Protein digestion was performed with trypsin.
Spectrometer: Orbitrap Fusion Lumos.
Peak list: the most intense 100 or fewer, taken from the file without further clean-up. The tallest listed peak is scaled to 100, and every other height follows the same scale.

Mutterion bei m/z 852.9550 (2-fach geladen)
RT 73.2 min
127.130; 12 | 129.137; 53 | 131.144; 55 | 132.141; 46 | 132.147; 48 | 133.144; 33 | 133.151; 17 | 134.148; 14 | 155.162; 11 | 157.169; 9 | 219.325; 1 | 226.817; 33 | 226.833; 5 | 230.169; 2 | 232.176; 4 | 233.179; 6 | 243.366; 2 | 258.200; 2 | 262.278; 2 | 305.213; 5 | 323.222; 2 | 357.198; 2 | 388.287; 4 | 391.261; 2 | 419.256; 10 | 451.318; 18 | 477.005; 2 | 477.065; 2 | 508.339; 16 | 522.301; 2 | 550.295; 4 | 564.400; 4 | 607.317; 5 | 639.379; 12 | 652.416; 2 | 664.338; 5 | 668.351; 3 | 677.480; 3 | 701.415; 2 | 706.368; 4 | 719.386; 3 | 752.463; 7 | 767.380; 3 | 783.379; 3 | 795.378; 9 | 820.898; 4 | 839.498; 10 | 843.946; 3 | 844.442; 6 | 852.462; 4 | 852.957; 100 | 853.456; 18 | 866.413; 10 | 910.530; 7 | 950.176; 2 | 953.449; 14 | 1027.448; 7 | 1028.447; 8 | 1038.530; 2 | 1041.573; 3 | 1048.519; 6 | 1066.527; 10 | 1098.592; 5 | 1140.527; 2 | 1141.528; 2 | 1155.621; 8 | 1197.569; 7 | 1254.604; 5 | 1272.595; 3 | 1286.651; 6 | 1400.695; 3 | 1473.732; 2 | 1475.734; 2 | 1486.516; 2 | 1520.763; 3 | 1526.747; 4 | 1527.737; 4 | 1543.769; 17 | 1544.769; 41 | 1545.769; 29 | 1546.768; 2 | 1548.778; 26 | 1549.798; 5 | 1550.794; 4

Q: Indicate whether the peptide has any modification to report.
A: Affirmative: a TMTpro tag on the N-terminus and a TMTpro tag on K11.

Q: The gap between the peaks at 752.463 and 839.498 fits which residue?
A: Measured gap 87.035 versus residue mass 87.032: a match to serine (S).

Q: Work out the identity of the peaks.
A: 852.96 prec++, 131.14 tag reporter, 129.14 tag reporter, 132.15 tag reporter, 132.14 tag reporter, 133.14 tag reporter, 853.46 prec++ iso1, 451.32 y1, 133.15 tag reporter, 508.34 y2, 134.15 tag reporter, 953.45 b7, 127.13 tag reporter, 639.38 y3, 866.41 b6, 419.26 b1, 839.50 y5, 1066.53 b8, 795.38 b5, 1155.62 y9, 910.53 y6, 1197.57 b9, 752.46 y4, 1286.65 y10, 1048.52 b8-H2O, 844.44 prec-NH3++, 305.21 whole tag, 664.34 b4, 607.32 b3, 1098.59 y8, 550.30 b2, 767.38 a5, 843.95 prec-H2O++, 1041.57 y7, 391.26 a1, 522.30 a2, 1038.53 a8

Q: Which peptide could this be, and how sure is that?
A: (+304.21)-NMGGMASLMGK(+304.21) [confident]

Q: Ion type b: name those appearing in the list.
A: b1, b2, b3, b4, b5, b6, b7, b8 and b9.

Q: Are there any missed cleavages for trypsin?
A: Missed sites: 0.

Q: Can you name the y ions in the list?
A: y1, y2, y3, y4, y5, y6, y7, y8, y9 and y10.